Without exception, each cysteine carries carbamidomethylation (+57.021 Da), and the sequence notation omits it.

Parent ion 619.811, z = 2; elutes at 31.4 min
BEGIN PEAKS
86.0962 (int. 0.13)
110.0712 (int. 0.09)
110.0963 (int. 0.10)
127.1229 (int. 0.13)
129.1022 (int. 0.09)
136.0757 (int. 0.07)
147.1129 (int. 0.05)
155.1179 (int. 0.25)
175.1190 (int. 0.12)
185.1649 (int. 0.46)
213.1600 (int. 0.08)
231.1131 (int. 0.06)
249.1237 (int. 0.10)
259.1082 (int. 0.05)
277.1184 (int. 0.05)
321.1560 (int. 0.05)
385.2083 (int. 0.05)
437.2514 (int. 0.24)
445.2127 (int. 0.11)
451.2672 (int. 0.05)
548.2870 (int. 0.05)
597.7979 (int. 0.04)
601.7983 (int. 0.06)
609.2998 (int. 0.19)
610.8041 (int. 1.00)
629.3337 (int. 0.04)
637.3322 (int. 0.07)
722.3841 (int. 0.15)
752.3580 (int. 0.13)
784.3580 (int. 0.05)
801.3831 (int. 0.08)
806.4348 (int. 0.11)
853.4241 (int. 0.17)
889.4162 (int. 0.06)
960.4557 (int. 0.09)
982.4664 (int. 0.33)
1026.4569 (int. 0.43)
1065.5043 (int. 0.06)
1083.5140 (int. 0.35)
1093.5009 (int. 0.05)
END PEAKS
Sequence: VIGDYE(+14.02)MQAAK (35%)
Precursor neutral mass: 1237.607 Da
Explained peaks:
- 610.8041: precursor-H2O^2
- 185.1649: a2
- 1026.4569: y9
- 86.0962: imm L/I
- 129.1022: y1-H2O
- 213.1600: b2
- 136.0757: imm Y
- 385.2083: b4
- 548.2870: y5
- 147.1129: y1

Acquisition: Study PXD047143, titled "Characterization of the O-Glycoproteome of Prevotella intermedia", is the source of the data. Sample origin: Prevotella intermedia ATCC 25611 = DSM 20706. Recorded for this sample: strain: ATCC 25611. Proteins were subjected to digestion with trypsin. Run on Orbitrap Fusion Lumos.